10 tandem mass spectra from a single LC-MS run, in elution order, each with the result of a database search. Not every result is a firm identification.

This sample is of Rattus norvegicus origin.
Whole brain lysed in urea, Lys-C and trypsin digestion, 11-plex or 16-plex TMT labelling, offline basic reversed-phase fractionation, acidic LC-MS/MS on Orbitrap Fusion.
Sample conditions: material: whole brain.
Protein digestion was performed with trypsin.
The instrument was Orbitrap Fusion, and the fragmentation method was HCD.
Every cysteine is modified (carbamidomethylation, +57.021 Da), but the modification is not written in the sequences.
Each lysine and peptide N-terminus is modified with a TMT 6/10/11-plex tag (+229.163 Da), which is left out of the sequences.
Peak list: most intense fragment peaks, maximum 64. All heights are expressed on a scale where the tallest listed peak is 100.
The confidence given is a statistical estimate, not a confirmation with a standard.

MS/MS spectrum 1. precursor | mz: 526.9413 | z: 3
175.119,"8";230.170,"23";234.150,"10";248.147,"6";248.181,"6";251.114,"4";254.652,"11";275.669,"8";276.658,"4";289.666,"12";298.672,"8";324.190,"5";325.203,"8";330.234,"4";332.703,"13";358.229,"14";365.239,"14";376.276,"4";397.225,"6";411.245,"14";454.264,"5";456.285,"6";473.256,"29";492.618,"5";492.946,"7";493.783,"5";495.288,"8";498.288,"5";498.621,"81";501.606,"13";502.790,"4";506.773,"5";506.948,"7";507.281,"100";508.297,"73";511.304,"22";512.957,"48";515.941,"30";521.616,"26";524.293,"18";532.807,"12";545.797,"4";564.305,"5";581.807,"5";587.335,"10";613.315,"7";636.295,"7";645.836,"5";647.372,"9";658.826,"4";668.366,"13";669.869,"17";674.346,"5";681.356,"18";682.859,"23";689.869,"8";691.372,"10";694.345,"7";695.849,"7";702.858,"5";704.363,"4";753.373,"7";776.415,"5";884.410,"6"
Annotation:
175.119  y1
230.170  tag ion
248.147  b2++
289.666  b3-H2O++
298.672  b3++
330.234  a1
358.229  b1
495.288  b2
506.773  b7-H2O++
636.295  y6
694.345  b11-NH3++
702.858  b11++
884.410  y8
Best match: QHTVTFSAESSR, probability 90%

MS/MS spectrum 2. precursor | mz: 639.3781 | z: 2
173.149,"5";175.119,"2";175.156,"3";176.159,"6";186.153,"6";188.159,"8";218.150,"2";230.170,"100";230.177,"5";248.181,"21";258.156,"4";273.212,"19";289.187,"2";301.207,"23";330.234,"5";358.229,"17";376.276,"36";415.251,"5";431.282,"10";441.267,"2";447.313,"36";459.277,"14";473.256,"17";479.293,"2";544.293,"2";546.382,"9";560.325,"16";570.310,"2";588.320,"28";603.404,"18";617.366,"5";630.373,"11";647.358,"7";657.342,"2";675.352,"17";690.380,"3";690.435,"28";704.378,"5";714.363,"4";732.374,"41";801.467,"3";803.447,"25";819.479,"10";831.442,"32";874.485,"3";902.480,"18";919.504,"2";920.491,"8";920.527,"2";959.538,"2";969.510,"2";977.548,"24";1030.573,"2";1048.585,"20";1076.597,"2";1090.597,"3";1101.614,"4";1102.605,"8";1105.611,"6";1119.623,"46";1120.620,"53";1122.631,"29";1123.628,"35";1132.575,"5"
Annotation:
230.170  tag ion
273.212  a1
301.207  b1
330.234  a2
358.229  b2
376.276  y1
431.282  a3
441.267  b3-H2O
447.313  y2
459.277  b3
546.382  y3
560.325  a4
570.310  b4-H2O
588.320  b4
603.404  y4
630.373  precursor-H2O++
647.358  a5
657.342  b5-H2O
675.352  b5
690.435  y5
704.378  a6
714.363  b6-H2O
732.374  b6
801.467  y6-H2O
803.447  a7
819.479  y6
831.442  b7
874.485  a8
902.480  b8
920.527  y7
959.538  y8-H2O
977.548  y8
Best match: AGTESGVAK, probability 99%

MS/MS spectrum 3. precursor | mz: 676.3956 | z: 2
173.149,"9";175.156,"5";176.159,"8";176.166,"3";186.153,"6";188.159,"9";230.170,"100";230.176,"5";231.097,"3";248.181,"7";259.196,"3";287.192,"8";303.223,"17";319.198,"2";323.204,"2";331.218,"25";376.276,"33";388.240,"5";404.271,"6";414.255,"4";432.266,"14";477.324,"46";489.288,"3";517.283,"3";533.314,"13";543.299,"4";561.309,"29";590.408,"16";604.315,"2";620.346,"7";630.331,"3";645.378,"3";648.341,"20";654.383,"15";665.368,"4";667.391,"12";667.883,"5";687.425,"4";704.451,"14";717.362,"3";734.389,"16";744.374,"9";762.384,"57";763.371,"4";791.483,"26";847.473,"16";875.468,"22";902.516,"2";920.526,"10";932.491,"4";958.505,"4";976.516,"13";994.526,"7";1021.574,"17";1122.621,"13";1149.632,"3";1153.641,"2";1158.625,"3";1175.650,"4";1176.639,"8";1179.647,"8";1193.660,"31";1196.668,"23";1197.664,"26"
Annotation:
230.170  tag ion
231.097  TE internal
303.223  a1
331.218  b1
376.276  y1
404.271  a2
414.255  b2-H2O
432.266  b2
477.324  y2
533.314  a3
543.299  b3-H2O
561.309  b3
590.408  y3
620.346  a4
630.331  b4-H2O
648.341  b4
667.391  precursor-H2O++
667.883  precursor-NH3++
687.425  y4-NH3
704.451  y4
734.389  a5
744.374  b5-H2O
762.384  b5
791.483  y5
847.473  a6
875.468  b6
902.516  y6-H2O
920.526  y6
958.505  b7-H2O
976.516  b7
1021.574  y7
Best match: TTESNITK, probability 99%

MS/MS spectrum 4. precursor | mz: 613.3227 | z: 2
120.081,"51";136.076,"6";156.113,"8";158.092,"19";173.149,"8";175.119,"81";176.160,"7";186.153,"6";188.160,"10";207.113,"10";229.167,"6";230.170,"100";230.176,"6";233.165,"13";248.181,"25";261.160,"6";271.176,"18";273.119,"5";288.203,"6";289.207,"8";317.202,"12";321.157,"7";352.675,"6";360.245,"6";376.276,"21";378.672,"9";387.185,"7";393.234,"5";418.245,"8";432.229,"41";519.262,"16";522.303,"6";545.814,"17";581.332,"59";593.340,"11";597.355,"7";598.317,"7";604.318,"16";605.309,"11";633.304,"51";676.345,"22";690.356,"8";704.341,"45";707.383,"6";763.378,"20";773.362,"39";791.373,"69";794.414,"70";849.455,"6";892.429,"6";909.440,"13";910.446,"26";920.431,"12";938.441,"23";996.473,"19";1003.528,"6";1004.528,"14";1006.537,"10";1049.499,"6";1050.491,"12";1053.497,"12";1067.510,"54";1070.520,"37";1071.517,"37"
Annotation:
120.081  immonium F
158.092  y1-NH3
175.119  y1
230.170  tag ion
233.165  FL-CO internal
261.160  FL internal
271.176  y2-NH3
273.119  SNA internal
288.203  y2
289.207  a1
317.202  b1
418.245  y3-NH3
432.229  b2
519.262  b3
522.303  y4
593.340  y5
604.318  precursor-H2O++
605.309  a4
633.304  b4
676.345  a5
690.356  y6-NH3
704.341  b5
707.383  y6
763.378  a6
773.362  b6-H2O
791.373  b6
794.414  y7
909.440  y8
910.446  a7
920.431  b7-H2O
938.441  b7
Best match: SDSNASFLR, probability 99%

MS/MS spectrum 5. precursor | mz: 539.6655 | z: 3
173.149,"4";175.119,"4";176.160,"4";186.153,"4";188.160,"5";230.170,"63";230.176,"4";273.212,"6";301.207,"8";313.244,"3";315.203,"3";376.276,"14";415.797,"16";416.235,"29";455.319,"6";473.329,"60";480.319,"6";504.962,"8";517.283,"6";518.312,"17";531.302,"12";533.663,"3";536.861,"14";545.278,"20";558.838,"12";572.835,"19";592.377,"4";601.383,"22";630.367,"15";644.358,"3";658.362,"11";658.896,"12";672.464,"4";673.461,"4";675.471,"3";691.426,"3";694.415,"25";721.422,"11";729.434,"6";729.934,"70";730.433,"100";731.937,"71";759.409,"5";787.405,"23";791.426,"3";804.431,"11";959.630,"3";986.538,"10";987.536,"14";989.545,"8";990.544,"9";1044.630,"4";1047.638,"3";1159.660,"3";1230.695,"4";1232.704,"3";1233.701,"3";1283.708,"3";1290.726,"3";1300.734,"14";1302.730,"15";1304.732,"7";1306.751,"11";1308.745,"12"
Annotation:
230.170  tag ion
273.212  a1
301.207  b1
376.276  y1
415.797  y3++
416.235  b2
455.319  y2-H2O
473.329  y2
480.319  y4++
517.283  a3
533.663  precursor-H2O+++
536.861  y5++
545.278  b3
572.835  b6++
592.377  y6-H2O++
601.383  y6++
630.367  a4
658.362  b4
658.896  y7++
729.434  ELEK internal
759.409  a5
787.405  b5
959.630  y4
Best match: ADELEKPK, probability 99%

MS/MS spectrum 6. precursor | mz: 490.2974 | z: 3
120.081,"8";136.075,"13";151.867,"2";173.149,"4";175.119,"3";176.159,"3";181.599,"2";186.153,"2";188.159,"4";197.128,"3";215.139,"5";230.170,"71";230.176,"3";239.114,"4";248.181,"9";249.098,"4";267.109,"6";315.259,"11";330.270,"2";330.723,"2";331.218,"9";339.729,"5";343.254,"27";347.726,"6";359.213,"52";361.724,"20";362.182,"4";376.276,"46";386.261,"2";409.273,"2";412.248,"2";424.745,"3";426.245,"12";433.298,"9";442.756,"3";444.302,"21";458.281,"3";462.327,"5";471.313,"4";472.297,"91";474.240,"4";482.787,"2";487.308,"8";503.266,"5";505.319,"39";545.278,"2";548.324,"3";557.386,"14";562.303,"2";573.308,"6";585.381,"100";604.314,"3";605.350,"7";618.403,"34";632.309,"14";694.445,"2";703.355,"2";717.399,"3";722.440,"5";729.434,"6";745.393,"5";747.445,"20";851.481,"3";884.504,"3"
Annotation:
230.170  tag ion
239.114  HE-CO internal
249.098  HE-H2O internal
267.109  HE internal
331.218  a1
359.213  b1
361.724  b4++
376.276  y1
426.245  b5++
442.756  y5++
444.302  a2
472.297  b2
482.787  b6++
487.308  y2-H2O
505.319  y2
557.386  a3
585.381  b3
618.403  y3
694.445  a4
722.440  b4
729.434  y4-H2O
747.445  y4
851.481  b5
884.504  y5
Best match: EIIHELEK, probability 99%

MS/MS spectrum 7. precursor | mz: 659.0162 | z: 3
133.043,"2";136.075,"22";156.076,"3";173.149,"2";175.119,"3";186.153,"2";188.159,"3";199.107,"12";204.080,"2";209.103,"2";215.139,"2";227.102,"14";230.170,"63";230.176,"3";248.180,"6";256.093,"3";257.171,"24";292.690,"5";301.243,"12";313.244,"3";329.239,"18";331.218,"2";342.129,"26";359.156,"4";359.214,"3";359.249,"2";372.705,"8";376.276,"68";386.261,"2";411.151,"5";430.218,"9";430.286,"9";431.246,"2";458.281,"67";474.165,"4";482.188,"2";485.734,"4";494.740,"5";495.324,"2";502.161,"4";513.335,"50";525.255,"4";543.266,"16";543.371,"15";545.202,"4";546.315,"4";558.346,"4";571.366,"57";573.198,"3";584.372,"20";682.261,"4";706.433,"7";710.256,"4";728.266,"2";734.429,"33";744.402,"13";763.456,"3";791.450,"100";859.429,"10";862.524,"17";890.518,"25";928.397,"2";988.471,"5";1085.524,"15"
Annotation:
133.043  immonium C(cam)
136.075  immonium Y
199.107  PE-CO internal
209.103  AH internal
227.102  PE internal
230.170  tag ion
257.171  y2++
292.690  y3++
301.243  a1
329.239  b1
342.129  PED internal
359.249  y1-NH3
372.705  y4++
376.276  y1
430.218  y5++
430.286  a2
458.281  b2
485.734  y6-H2O++
494.740  y6++
495.324  y2-H2O
502.161  PEDC internal
513.335  y2
543.266  y7++
543.371  a3
571.366  b3
573.198  PEDCA internal
584.372  y3
706.433  a4
710.256  PEDCAH internal
734.429  b4
744.402  y4
763.456  a5
791.450  b5
859.429  y5
862.524  a6
890.518  b6
988.471  y6
1085.524  y7
Best match: VEIYGVPEDCAHK, probability 99%

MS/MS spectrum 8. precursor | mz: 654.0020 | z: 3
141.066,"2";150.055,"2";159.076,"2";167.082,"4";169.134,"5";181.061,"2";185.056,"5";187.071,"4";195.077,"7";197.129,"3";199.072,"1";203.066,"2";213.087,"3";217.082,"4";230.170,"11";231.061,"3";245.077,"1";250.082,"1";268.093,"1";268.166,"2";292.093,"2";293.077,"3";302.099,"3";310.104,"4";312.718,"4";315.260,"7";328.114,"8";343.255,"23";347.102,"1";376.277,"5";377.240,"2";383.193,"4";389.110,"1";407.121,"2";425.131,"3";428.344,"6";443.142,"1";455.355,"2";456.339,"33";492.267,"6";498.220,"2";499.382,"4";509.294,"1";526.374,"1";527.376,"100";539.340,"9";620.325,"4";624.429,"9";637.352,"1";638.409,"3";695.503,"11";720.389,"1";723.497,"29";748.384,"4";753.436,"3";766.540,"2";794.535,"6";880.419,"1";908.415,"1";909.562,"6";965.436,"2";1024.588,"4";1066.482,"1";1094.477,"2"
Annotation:
230.170  tag ion
376.277  y1
377.240  b1
492.267  b2
539.340  y2
620.325  b3
638.409  y3
720.389  a4
748.384  b4
753.436  y4
880.419  a5
908.415  b5
965.436  b6
1066.482  a7
1094.477  b7
Best match: FDQQCGELDVYK, probability 90%

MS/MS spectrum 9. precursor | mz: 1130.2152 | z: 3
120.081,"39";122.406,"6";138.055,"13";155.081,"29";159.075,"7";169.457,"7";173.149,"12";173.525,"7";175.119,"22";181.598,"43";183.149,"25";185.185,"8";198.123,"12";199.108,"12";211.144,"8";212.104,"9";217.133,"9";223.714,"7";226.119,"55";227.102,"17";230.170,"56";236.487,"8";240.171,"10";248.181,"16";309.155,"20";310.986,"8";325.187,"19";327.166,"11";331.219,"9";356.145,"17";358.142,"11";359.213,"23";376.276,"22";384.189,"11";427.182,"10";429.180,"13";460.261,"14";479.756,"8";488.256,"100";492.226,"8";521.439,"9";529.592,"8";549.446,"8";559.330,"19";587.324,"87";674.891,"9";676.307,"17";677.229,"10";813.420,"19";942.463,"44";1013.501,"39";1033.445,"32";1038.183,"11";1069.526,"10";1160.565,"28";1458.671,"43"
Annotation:
120.081  immonium F
175.119  y1
226.119  PGA internal
230.170  tag ion
325.187  PQV internal
327.166  PGAT internal
331.219  a1
356.145  PEE internal
359.213  b1
384.189  PGATG internal
427.182  y7++
460.261  a2
488.256  b2
559.330  a3
587.324  b3
813.420  b5
942.463  b6
1013.501  b7
1033.445  y9-CH4SO
1160.565  b8
1458.671  y13-CH4SO
Best match: EEVPEEAFPGATGPLLPQVTPM(ox)EASEMMR, probability 45% or EEVPEEAFPGATGPLLPQVTPMEASEM(ox)MR, probability 25% or EEVPEEAFPGATGPLLPQVTPMEASEMM(ox)R, probability 20%

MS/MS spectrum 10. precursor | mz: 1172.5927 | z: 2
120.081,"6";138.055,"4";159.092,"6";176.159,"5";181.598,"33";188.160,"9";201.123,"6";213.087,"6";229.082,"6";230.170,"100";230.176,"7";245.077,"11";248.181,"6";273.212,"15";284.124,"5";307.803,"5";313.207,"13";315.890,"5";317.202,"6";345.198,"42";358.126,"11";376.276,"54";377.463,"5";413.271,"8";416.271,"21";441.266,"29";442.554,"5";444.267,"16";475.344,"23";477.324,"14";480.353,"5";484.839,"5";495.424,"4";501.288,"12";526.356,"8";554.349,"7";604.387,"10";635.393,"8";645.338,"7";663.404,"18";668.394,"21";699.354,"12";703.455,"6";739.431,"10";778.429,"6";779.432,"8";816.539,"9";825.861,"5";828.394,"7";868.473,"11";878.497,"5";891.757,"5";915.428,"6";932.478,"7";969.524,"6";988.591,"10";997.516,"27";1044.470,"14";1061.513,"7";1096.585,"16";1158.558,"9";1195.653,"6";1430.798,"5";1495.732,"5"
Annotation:
120.081  immonium F
159.092  immonium W
230.170  tag ion
317.202  a1
345.198  b1
376.276  y1
416.271  a2
444.267  b2
477.324  y2
501.288  b3
663.404  y3
699.354  b5-CH4SO
778.429  y4
828.394  b6-CH4SO
915.428  b7-CH4SO
1044.470  b8-CH4SO
Best match: DVGM(ox)DESEIVFVDWTK, probability 90%